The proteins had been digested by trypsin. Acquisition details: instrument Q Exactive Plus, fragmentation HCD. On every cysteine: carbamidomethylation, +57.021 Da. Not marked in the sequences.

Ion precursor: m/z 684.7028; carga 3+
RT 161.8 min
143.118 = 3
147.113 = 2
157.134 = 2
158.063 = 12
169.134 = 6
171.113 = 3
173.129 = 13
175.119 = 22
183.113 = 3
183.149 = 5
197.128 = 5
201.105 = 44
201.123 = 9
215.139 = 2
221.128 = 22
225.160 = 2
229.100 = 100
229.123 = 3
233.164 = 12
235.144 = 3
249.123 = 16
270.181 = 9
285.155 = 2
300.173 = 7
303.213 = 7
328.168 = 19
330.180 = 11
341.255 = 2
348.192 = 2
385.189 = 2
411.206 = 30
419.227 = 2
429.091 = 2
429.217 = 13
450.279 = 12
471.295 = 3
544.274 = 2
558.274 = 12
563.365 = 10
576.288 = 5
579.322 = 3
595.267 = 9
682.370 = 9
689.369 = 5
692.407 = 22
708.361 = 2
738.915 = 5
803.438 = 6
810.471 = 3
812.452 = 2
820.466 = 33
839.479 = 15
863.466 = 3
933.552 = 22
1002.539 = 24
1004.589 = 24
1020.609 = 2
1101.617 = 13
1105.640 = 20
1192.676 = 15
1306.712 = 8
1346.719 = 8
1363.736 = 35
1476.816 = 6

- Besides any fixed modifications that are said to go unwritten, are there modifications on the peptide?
  Yes. On the peptide: an acetaldehyde adduct on the N-terminus.

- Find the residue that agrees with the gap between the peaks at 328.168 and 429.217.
  The gap equals 101.049 and corresponds to threonine (T), which has a residue mass of 101.048.

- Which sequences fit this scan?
  (+26.02)-MAVTFIGNSTAIQELFKR - 90%

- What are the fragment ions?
  * 229.100 = b2+
* 201.105 = a2+
* 1363.736 = y12+
* 820.466 = y6+
* 411.206 = b4-H2O+
* 1004.589 = y8+
* 933.552 = y7+
* 175.119 = y1+
* 692.407 = y5+
* 221.128 = TF-CO internal
* 1105.640 = y9+
* 328.168 = b3+
* 249.123 = TF internal
* 1192.676 = y10+
* 173.129 = VT-CO internal
* 429.217 = b4+
* 558.274 = b5-H2O+
* 158.063 = b1+
* 450.279 = y3+
* 330.180 = VTF-H2O internal
* 563.365 = y4+
* 201.123 = VT internal
* 682.370 = y12++
* 1306.712 = y11+
* 1346.719 = y12-NH3+
* 300.173 = a3+
* 303.213 = y2+
* 1476.816 = y13+
* 803.438 = y6-NH3+
* 738.915 = y13++
* 576.288 = b5+
* 689.369 = b6+
* 171.113 = AV internal
* 183.113 = VT-H2O internal
* 143.118 = AV-CO internal
* 285.155 = IGN internal
* 419.227 = AVTF internal
* 812.452 = y14++
* 348.192 = VTF internal

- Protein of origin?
  Tubulin beta-5 chain (Tubb5, P99024), residues 363 to 380.

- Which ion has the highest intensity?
  At m/z 229.100 the ion is b2+, which denotes the first 2 residues (MA), charge 1+.

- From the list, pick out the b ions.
  b1, b2, b3, b4, b5 and b6.